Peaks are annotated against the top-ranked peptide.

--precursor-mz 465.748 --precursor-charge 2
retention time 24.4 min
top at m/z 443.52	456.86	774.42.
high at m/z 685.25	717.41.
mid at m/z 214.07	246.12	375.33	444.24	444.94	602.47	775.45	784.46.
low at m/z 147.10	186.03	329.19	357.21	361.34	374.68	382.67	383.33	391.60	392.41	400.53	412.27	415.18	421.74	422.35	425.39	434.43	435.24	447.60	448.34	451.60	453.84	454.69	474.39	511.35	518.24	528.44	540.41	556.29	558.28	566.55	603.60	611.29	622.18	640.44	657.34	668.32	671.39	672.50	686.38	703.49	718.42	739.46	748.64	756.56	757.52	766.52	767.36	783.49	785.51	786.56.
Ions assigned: {"y1+ +K": 147.10, "y2+ +V": 246.12, "y3+ +E": 375.33, "y4+ +V": 474.39, "y5+ +Q": 602.47, "y6+ +D": 717.41, "y7+ +G": 774.42, "b2+ +(+57.02)-VG": 214.07, "b3+ +D": 329.19, "b5+ +QV": 556.29, "b6+ +E": 685.25, "b7+ +V": 784.46, "y3-H2O+": 357.21, "b6-NH3+": 668.32, "b7-NH3+": 767.36, "parent-H2O++": 456.86, "y5+ 13C": 603.60, "b6+ 13C": 686.38, "y6+ 13C": 718.42, "y7+ 13C": 775.45, "b7+ 13C": 785.51}
Candidates, best first:
1. (+57.02)-VGDQVEVK 85%
Mods: carbamidomethylation on the N-terminus
Chemical formula: C39H67N11O15
Calculated monoisotopic mass: 929.4818 Da
Cleavages seen: 7 of 7
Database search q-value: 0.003
Protein match: Uncharacterized protein YabR (yabR, P37560)
Species: Bacillus subtilis
Precursor neutral mass: 929.481 Da
Order taken from the database: none

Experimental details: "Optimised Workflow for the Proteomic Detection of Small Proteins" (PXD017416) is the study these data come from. Sample species: Bacillus subtilis subsp. subtilis str. 168. The sample: strain: 168 trp+; material: cells; extract: Lys-C digest; method: LTQ Orbitrap Elite, CID. Tandem mass spectra were obtained by CID. The fragment scans are low resolution (about ±0.5 m/z).